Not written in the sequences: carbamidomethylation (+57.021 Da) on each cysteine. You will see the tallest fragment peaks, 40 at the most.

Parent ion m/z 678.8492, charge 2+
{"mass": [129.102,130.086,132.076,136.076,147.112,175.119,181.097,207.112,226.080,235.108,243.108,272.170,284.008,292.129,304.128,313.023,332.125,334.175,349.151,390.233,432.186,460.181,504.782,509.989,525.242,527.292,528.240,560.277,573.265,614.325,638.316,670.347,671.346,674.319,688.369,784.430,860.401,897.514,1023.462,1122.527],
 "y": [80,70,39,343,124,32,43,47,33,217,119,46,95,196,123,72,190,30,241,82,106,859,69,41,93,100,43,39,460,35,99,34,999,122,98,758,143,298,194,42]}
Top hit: [-17.0265]-QGYQLIGSHSGVK, near certain, 99%
PTMs: cyclisation to pyroglutamate on the N-terminus | Formula: C60H93N17O19 | Calculated mass: 1355.6834 Da | Error: +0.4 ppm | Observed mass: 1355.684 Da | Stretches of unproven order: Q1-Y3, S10-V12
Fragment assignments: {"147.112": "y1", "390.233": "y4", "527.292": "y5", "614.325": "y6", "671.346": "y7", "784.430": "y8", "897.514": "y9", "332.125": "b3", "460.181": "b4", "573.265": "b5", "129.102": "y1-H2O", "130.086": "y1-NH3", "504.782": "y10-NH3++", "304.128": "a3", "432.186": "a4", "292.129": "internal YQ", "349.151": "internal GYQ", "136.076": "Imm-Y"}

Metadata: The sample was taken from Homo sapiens. Protease for the digest: trypsin. Peptide fragmentation: HCD.